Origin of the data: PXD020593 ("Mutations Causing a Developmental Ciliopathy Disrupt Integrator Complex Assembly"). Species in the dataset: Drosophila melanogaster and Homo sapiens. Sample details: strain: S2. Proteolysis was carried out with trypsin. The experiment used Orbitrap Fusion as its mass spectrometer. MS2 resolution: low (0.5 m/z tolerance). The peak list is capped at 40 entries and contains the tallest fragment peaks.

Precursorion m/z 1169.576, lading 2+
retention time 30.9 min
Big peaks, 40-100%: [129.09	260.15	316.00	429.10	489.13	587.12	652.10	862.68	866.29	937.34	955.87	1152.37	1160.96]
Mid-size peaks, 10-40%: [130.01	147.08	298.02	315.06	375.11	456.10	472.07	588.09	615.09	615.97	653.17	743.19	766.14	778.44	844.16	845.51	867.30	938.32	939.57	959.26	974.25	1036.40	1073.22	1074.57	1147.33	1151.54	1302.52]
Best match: LGEEWKTDDIDVATLYNDLK, 99%
Modifications: none
Chemical formula: C104H160N24O37
Monoisotopic mass: 2337.1376 Da
Share of listed intensity explained: 60%
Cleavages seen: 14 of 19
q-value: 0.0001
Protein's organism: Drosophila melanogaster
Peak annotations: y1 = 147.08 | y2 = 260.15 | y3 = 375.11 | y4 = 489.13 | y5 = 652.10 | y7 = 866.29 | y8 = 937.34 | y9 = 1036.40 | y10 = 1151.54 | y16^2 = 955.87 | b4 = 429.10 | b5 = 615.09 | b6 = 743.19 | b7 = 844.16 | b8 = 959.26 | b11 = 1302.52 | y4-17 = 472.07 | b14-18^2 = 778.44 | a5 = 587.12 | y5 13C = 653.17 | y7 13C = 867.30 | y8 13C = 938.32